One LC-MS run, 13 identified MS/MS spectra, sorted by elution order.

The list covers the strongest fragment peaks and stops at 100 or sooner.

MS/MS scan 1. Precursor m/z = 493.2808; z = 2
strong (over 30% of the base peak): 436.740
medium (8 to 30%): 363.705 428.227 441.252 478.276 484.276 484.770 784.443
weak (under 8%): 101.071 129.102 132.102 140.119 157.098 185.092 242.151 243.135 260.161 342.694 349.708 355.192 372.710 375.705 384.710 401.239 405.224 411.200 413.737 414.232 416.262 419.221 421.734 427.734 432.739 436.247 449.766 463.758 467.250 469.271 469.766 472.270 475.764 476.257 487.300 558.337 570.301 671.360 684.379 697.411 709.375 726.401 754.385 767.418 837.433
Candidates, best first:
- SPSRAARQL, firm
Modifications: none
Formula: C40H72N16O13
Precursor neutral mass: 984.547 Da
Stretches of unproven order: S3-R4
Ion assignments:
p-NH3++	484.770
b_7++	363.705
b_4+	428.227
p-H2O++	484.276
y_8-NH3++	441.252
y_7-NH3+	784.443
y_5+	558.337
b_8++	427.734
b_7-NH3+	709.375
a_2+	157.098
b_8-NH3++	419.221
b_2+	185.092
y_2-NH3+	243.135
b_7-NH3++	355.192
b_8-NH3+	837.433
b_6+	570.301
y_4+	487.300
y_2-H2O+	242.151
y_6-NH3+	697.411
y_8++	449.766
b_7+	726.401
y_2+	260.161
y_1+	132.102
y_7++	401.239
b_4-NH3+	411.200
y_3+	416.262
imm Q	101.071

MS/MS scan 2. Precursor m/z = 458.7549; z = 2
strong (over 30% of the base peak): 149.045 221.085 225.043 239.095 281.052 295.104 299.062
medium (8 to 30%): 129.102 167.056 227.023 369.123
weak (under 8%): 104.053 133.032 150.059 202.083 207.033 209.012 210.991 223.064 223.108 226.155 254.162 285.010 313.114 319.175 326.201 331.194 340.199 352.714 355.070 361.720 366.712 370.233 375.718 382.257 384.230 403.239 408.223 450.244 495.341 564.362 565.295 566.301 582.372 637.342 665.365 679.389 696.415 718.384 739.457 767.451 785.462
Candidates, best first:
- RPKLSNAM, good
Modifications: none
Formula: C38H69N13O11S
Precursor neutral mass: 915.495 Da
Stretches of unproven order: R1-P2
Ion assignments:
y_1+	150.059
b_6+	696.415
b_2+	254.162
a_7+	739.457
b_7-NH3++	375.718
b_6-NH3+	679.389
b_7+	767.451
b_7++	384.230
b_6-NH3++	340.199
b_4+	495.341
b_5+	582.372
b_5-H2O+	564.362
p-NH3++	450.244
b_3+	382.257
imm M	104.053

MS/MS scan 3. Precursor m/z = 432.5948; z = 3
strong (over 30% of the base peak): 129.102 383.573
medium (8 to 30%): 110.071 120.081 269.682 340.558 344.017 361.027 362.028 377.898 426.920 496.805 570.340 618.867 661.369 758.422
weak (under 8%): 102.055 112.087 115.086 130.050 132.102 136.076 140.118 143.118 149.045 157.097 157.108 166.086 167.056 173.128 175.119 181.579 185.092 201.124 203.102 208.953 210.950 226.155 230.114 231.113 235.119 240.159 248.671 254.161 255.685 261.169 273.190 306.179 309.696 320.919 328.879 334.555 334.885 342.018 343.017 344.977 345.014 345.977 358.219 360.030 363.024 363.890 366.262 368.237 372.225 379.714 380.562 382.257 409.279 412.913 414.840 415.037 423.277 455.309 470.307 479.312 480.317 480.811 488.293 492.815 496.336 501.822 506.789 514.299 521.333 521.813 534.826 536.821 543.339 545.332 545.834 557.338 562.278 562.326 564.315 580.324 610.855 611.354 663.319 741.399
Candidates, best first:
- RPKRPPLREF, firm
Modifications: none
Formula: C59H98N20O13
Precursor neutral mass: 1294.763 Da
Stretches of unproven order: R8-E9
Ion assignments:
y_9++	570.340
y_6+	758.422
p-NH3+++	426.920
b_4++	269.682
y_5+	661.369
imm F	120.081
y_6++	379.714
b_4-NH3++	261.169
b_2+	254.161
y_1+	166.086
b_3+	382.257
b_9-NH3++	557.338
b_4-NH3+	521.333
int PKRP	479.312
y_9+++	380.562
imm R-NH3	112.087
y_4+	564.315
b_7++	423.277
b_6-NH3++	358.219
b_5-NH3++	309.696
b_8-NH3++	492.815
y_8++	521.813
y_6-NH3+	741.399
imm E	102.055

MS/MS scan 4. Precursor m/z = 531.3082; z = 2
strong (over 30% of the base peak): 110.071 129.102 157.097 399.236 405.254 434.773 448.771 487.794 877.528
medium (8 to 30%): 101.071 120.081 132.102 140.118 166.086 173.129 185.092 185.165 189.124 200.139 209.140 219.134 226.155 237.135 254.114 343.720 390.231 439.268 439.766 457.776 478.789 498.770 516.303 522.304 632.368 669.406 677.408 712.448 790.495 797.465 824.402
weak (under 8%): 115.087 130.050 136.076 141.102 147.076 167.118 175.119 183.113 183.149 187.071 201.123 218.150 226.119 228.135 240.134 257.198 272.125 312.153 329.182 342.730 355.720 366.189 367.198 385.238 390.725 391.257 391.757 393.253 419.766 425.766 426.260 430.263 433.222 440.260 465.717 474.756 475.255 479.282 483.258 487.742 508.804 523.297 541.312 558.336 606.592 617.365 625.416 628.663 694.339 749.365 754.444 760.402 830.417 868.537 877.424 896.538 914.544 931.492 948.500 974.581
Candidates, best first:
- SPSLRKQVF, firm
Modifications: none
Formula: C48H80N14O13
Precursor neutral mass: 1060.602 Da
Stretches of unproven order: none
Ion assignments:
a_2+	157.097
y_7+	877.528
b_8++	448.771
b_7++	399.236
y_8++	487.794
b_2+	185.092
b_7+	797.465
b_7-H2O++	390.231
p-H2O++	522.304
b_6+	669.406
y_1+	166.086
b_8-H2O++	439.766
y_6+	790.495
imm F	120.081
y_7++	439.268
imm Q	101.071
b_3-H2O+	254.114
y_5+	677.408
y_8-H2O++	478.789
b_8-NH3++	440.260
y_8-NH3++	479.282
y_7-H2O++	430.263
b_3+	272.125
b_7-NH3++	390.725
b_5-H2O+	523.297
a_8+	868.537
y_8+	974.581
b_5+	541.312
b_4-H2O+	367.198
b_8+	896.538

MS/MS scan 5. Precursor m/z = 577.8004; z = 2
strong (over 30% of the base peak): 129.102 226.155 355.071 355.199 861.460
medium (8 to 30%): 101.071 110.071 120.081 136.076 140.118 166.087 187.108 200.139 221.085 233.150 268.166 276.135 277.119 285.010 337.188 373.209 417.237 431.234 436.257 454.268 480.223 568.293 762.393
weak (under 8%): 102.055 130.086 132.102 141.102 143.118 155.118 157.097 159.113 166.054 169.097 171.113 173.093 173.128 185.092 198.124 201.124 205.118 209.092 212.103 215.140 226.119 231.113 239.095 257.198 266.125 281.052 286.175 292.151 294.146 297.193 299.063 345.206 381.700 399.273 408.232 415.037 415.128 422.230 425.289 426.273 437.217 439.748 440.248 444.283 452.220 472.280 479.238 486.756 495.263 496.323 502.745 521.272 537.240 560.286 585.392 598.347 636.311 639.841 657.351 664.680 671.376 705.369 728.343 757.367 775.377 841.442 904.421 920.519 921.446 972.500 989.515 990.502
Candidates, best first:
- KPHQVDGVQF, firm
Modifications: none
Formula: C52H79N15O15
Precursor neutral mass: 1153.586 Da
Stretches of unproven order: K1-P2, H3-D6
Ion assignments:
b_8+	861.460
b_2+	226.155
y_2-NH3+	277.119
y_2-H2O+	276.135
b_7+	762.393
imm H	110.071
y_1+	166.087
imm F	120.081
int HQVD	480.223
imm Q	101.071
b_8++	431.234
b_7++	381.700
b_9++	495.263
y_2+	294.146
b_6+	705.369
b_9+	989.515
b_9-NH3+	972.500
b_8-H2O++	422.230
b_3-H2O+	345.206

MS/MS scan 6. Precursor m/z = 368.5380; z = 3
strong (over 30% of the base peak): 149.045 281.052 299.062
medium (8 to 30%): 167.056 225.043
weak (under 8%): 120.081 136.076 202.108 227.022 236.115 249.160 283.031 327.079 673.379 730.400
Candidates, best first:
- IYPGTFRHL, good
Modifications: none
Formula: C53H78N14O12
Precursor neutral mass: 1102.592 Da
Stretches of unproven order: I1-P3, T5-L9
Ion assignments:
imm Y	136.076
y_6+	730.400
a_2+	249.160
imm F	120.081
y_5+	673.379

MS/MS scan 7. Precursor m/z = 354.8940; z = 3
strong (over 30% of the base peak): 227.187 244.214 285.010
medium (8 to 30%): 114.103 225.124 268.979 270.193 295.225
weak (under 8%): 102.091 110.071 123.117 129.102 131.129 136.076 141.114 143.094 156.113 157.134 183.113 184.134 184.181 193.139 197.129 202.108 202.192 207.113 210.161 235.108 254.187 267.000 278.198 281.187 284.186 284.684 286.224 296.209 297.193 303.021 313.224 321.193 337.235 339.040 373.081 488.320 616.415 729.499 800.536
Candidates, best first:
- VYALKVRTI, good
Modifications: none
Formula: C50H87N13O12
Precursor neutral mass: 1061.660 Da
Stretches of unproven order: V1-Y2, V6-I9
Ion assignments:
imm Y	136.076
y_5+	616.415
y_4+	488.320
y_6+	729.499
y_7+	800.536

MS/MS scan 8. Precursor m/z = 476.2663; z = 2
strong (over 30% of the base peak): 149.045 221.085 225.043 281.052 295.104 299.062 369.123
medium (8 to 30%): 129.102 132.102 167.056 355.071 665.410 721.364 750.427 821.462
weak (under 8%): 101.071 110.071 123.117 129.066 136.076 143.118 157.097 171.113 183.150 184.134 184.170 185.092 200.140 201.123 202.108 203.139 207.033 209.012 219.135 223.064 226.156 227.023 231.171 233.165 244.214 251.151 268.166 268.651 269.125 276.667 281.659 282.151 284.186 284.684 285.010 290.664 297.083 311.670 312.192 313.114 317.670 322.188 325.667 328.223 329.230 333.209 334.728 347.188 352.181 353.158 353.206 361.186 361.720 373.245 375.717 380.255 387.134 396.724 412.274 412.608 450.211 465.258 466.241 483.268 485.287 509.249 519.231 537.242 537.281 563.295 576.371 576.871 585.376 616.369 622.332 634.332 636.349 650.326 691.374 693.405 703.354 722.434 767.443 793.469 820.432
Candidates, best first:
- SPSQHLAVL, good
Modifications: none
Formula: C42H70N12O13
Precursor neutral mass: 950.518 Da
Stretches of unproven order: S1-P2, S3-H5
Ion assignments:
y_1+	132.102
b_7+	721.364
b_7++	361.186
b_5+	537.242
a_2+	157.097
b_6++	325.667
y_2+	231.171
b_6+	650.326
imm H	110.071
b_2+	185.092
b_8+	820.432
b_7-H2O+	703.354
b_5-H2O+	519.231
b_7-H2O++	352.181
imm Q	101.071
a_6+	622.332
b_5++	269.125
a_5+	509.249
y_7+	767.443

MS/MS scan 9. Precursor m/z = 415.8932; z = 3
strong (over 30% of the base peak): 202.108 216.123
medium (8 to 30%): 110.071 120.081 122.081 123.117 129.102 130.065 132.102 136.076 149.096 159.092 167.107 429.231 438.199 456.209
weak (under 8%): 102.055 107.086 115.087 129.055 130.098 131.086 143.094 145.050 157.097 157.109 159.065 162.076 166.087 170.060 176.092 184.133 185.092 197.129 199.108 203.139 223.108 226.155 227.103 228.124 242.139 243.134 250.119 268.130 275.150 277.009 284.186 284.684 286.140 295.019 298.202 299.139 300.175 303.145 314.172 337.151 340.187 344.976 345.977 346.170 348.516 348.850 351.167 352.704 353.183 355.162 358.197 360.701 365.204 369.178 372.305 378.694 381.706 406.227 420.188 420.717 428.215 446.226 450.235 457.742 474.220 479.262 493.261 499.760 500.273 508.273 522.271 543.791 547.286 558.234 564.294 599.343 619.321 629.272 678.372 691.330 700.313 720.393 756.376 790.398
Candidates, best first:
- RPFYRHWAI, firm
Modifications: none
Formula: C61H84N18O11
Precursor neutral mass: 1244.658 Da
Stretches of unproven order: R1-Y4
Ion assignments:
imm W	159.092
y_1+	132.102
imm F	120.081
imm Y	136.076
imm H	110.071
b_6++	429.231
b_5++	360.701
b_5+	720.393
b_7++	522.271
y_2+	203.139
b_6-NH3++	420.717
b_4+	564.294

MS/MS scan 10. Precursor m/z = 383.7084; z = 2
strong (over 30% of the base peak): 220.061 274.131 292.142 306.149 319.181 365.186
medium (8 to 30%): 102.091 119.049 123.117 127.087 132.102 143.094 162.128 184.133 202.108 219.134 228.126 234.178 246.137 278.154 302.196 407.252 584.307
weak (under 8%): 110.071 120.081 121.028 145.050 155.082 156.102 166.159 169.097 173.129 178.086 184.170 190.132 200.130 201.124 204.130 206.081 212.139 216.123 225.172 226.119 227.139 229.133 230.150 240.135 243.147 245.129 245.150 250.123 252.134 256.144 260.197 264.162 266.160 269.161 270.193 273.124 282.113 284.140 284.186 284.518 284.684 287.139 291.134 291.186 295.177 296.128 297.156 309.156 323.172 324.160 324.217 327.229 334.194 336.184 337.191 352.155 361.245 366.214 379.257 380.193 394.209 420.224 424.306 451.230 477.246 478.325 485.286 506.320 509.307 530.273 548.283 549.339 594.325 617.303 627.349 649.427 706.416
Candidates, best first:
- GPPGPAASL, good
Modifications: none
Formula: C34H55N9O11
Precursor neutral mass: 765.402 Da
Stretches of unproven order: G1-P2, P5-A6
Ion assignments:
y_1+	132.102
a_2+	127.087
y_2+	219.134
b_2+	155.082
b_6+	477.246
b_7+	548.283
b_3+	252.134
b_4+	309.156
y_2-H2O+	201.124
y_7-H2O+	594.325
b_8-H2O+	617.303
b_7-H2O+	530.273

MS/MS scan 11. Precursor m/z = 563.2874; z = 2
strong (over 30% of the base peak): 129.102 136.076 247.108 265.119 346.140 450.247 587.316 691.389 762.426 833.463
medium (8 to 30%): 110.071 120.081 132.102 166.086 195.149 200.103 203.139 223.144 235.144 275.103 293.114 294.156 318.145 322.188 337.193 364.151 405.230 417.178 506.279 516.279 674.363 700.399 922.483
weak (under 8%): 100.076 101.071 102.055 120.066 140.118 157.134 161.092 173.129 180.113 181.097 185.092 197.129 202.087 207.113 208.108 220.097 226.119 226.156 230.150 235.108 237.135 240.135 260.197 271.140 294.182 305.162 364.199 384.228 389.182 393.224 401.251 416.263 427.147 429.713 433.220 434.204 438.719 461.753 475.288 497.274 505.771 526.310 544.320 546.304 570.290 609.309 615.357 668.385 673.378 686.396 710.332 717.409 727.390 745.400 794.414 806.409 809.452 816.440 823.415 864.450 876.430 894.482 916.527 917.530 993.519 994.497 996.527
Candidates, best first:
- EYAAQLQRF, firm
Modifications: none
Formula: C51H76N14O15
Precursor neutral mass: 1124.560 Da
Stretches of unproven order: Q5-L6
Ion assignments:
y_7+	833.463
a_2+	265.119
y_6+	762.426
y_5+	691.389
b_3-H2O+	346.140
y_3+	450.247
imm Y	136.076
y_2+	322.188
y_5-NH3+	674.363
b_2+	293.114
b_2-H2O+	275.103
b_4-H2O+	417.178
imm F	120.081
b_3+	364.151
int AQ	200.103
y_1+	166.086
y_6-NH3+	745.400
y_7-NH3+	816.440
imm Q	101.071
y_3-NH3+	433.220
int AAQ	271.140
a_1+	102.055
int YA-CO	207.113
int YAAQ	434.204
int QLQR	526.310
int YA	235.108
y_8+	996.527
y_2-NH3+	305.162
y_4-NH3+	546.304

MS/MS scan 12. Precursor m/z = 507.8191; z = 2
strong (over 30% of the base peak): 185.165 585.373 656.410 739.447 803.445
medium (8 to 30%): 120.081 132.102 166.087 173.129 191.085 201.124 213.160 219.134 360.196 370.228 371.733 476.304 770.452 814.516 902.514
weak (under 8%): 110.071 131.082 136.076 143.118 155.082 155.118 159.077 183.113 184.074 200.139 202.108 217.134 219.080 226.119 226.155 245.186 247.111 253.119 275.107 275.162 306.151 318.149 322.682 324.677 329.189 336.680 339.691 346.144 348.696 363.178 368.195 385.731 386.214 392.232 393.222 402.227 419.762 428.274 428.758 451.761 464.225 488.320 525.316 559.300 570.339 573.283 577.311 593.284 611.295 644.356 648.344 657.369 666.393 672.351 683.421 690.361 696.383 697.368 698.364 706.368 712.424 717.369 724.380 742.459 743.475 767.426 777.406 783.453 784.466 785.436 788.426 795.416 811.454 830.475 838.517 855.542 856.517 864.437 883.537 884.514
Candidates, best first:
- VTATRQLLL, good
Modifications: none
Formula: C45H83N13O13
Precursor neutral mass: 1013.624 Da
Stretches of unproven order: V1-T2, T4-Q6
Ion assignments:
y_1+	132.102
y_7+	814.516
a_2+	173.129
b_7+	770.452
b_2+	201.124
y_2+	245.186
y_6+	743.475
a_7+	742.459
b_8+	883.537
b_2-H2O+	183.113
b_6+	657.369
b_6++	329.189
a_8+	855.542
b_7++	385.731
Likely interfering peptide: LVM(ox)APRTVL (2+, m/z 508.30): b_2+ 213.160, b_3+ 360.196, y_4+ 488.320, y_5+ 585.373, y_6+ 656.410, b_7+ 785.436, y_7+ 803.445, y_8+ 902.514

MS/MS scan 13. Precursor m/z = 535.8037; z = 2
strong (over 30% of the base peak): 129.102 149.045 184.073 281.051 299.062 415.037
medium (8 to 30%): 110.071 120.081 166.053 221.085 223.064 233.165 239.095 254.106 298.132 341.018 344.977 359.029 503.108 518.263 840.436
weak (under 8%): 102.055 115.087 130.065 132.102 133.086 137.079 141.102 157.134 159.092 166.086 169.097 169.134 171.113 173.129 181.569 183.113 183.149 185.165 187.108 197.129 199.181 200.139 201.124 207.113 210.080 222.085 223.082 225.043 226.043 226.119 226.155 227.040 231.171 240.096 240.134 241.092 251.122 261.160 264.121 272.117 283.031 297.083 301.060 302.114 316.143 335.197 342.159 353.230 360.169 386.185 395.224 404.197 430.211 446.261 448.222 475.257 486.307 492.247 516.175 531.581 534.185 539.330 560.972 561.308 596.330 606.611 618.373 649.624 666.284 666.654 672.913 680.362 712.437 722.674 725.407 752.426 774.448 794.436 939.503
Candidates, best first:
- RPVSVWDVL, good
Modifications: none
Formula: C50H79N13O13
Precursor neutral mass: 1069.593 Da
Stretches of unproven order: R1-V3, S4-V5
Ion assignments:
b_7+	840.436
y_1+	132.102
b_5+	539.330
imm W	159.092
b_5-H2O++	261.160
b_8+	939.503
b_6+	725.407
b_3+	353.230
y_2+	231.171

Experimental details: This one is from Homo sapiens. Tumor tissue or ascites cells lysed in detergent buffer, precleared on Protein A-Sepharose, HLA class I-peptide complexes immunoaffinity-enriched, peptides eluted with 1% TFA and C18 stage-tip purified; LC-MS/MS on Orbitrap Eclipse, searched against RNA-seq-derived noncoding database. Experimental condition: clinical group: metastatic ovarian cancer; extract: HLA class I immunopeptidome. Peptides analyzed as is, no protease digest. Instrument: Orbitrap Eclipse (fragmentation by HCD).